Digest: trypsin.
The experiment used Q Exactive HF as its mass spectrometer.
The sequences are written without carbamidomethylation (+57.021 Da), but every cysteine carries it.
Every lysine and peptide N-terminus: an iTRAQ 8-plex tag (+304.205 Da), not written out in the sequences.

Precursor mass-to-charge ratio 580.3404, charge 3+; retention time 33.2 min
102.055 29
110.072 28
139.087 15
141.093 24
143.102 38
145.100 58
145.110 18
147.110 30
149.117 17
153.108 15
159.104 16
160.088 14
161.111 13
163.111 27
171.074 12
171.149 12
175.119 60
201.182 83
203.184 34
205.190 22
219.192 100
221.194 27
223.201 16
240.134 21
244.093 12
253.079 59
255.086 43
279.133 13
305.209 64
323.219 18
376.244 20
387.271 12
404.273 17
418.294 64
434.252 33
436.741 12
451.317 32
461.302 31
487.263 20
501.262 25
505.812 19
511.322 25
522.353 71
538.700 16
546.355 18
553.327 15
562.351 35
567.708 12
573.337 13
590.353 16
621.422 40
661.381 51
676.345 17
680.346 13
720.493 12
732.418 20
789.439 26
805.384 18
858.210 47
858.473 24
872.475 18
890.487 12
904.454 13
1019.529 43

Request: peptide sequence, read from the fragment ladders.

The precursor, m/z 580.3404 with charge state 3+, has neutral mass 1737.999 Da.

y-ion ladder, read starting at the C-terminus, from H2O plus a proton (19.018):
y2 522.353: +503.335 = a gap, perhaps A + K(+304.21)
y3 621.422: +99.069 = V
y4 720.493: +99.071 = V
Whole peptide (MH+) minus the last y ion: 1018.51 = a gap of unknown composition

b series (read from the N-terminus; start 1.007, a proton):
b1 418.294: +417.287 = L/I with the terminal +304.21
b2 546.355: +128.061 = Q
b3 661.381: +115.026 = D
b4 732.418: +71.037 = A
b5 789.439: +57.021 = G
b6 890.487: +101.048 = T
b7 1019.529: +129.042 = E

The steps fix LQDAGTEVV[503.335], where a mass stands for residues that they leave open. I and L are not distinguished.

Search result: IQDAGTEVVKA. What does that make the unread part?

K(itraq8)A accounts for the 503.335 gap (calc. 503.337).
Whole peptide: calculated 1738.009 Da, measured 1737.999.

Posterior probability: 99%
Matched peaks:
522.353 → y2
621.422 → y3
720.493 → y4
418.294 → b1
546.355 → b2
661.381 → b3
732.418 → b4
789.439 → b5
890.487 → b6
1019.529 → b7
872.475 → b6-H2O
244.093 → internal DAG
102.055 → E immonium
305.209 → cleaved tag